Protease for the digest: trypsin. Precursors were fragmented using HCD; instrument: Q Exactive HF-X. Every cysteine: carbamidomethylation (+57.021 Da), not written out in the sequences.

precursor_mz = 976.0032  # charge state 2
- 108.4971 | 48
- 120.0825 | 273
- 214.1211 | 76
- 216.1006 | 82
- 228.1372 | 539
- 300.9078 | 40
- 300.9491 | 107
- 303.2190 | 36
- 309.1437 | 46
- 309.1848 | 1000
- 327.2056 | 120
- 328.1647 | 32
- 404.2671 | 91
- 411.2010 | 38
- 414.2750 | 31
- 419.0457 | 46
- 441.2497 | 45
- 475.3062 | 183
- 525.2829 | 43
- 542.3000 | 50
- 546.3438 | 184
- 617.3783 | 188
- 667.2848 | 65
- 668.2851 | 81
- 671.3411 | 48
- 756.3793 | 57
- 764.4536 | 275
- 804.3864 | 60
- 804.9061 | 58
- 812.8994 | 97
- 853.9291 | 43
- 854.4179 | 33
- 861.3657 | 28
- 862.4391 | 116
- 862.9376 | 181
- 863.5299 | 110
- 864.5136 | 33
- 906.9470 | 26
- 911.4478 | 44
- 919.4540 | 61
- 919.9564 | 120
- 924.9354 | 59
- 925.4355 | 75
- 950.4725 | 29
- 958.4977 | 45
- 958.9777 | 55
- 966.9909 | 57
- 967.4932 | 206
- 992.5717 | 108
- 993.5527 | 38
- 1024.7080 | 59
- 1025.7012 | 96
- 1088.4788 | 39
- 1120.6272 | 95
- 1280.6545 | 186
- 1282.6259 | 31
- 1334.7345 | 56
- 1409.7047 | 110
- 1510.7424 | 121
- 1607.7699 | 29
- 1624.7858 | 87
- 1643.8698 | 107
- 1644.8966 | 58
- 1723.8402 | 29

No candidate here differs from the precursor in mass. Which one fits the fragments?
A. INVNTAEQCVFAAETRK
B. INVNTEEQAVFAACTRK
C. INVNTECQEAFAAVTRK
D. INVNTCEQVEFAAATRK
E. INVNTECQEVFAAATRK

E, i.e. INVNTECQEVFAAATRK. b and y ions that find a matching peak: 13 for A, 15 for B, 18 for C, 19 for D and 22 for E.

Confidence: 0.99
Peak assignments: 120.0825: F immonium; 214.1211: internal NV; 216.1006: internal NT; 228.1372: b2; 303.2190: y2; 327.2056: b3; 328.1647: internal NVN; 404.2671: y3; 441.2497: b4; 475.3062: y4; 525.2829: b5-NH3; 542.3000: b5; 546.3438: y5; 617.3783: y6; 671.3411: b6; 764.4536: y7; 804.3864: y14-NH3++; 812.8994: y14++; 853.9291: y15-NH3++; 862.4391: y15++; 862.9376: y15++ isotope; 863.5299: y8; 919.4540: y16++; 919.9564: y16++ isotope; 966.9909: precursor-H2O++; 967.4932: precursor-NH3++; 992.5717: y9; 1088.4788: b9; 1120.6272: y10; 1280.6545: y11; 1409.7047: y12; 1510.7424: y13; 1607.7699: y14-NH3; 1624.7858: y14; 1723.8402: y15